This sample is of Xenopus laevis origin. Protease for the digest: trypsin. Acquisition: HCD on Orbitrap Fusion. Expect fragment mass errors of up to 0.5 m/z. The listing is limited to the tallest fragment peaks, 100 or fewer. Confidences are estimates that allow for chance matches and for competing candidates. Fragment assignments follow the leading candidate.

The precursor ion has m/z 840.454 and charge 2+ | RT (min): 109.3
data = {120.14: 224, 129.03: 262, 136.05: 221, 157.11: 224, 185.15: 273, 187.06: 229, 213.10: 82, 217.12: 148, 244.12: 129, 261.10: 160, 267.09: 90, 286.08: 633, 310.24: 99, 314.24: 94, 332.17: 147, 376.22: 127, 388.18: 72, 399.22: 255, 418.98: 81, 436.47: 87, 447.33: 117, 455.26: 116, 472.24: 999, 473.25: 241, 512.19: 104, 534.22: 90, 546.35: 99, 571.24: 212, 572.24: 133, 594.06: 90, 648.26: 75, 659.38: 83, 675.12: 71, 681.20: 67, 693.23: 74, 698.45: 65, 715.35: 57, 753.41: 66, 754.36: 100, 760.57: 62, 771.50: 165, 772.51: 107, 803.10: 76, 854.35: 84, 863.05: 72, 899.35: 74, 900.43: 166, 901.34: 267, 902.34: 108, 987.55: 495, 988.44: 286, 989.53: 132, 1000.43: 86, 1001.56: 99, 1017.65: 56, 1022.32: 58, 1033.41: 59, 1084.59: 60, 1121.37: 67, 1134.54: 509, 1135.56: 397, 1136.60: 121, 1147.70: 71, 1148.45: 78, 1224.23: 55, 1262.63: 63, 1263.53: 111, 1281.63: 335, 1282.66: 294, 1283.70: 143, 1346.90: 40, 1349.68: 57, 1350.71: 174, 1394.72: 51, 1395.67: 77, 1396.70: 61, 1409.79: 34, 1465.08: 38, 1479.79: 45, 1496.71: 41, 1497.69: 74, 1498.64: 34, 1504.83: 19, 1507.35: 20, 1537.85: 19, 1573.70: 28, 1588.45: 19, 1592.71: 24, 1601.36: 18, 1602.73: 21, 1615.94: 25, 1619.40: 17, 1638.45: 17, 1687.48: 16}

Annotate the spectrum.
y4 472.24
y5 571.24
y7 771.50
y8 900.43
y9 987.55
y10 1134.54
y11 1281.63
y12 1394.72
b2 187.06
b3 286.08
b4 399.22
b5 546.35
b6 693.23
y1-H2O 157.11
y4-NH3 455.26
y7-H2O 753.41
y7-NH3 754.36
y11-H2O 1263.53
imm F 120.14
y4 iso1 473.25
y7 iso1 772.51
y9 iso1 988.44
y10 iso1 1135.56
y11 iso1 1282.66

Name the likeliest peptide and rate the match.
DAVLFFSESLVPTVR
Estimated confidence: almost certain, 99%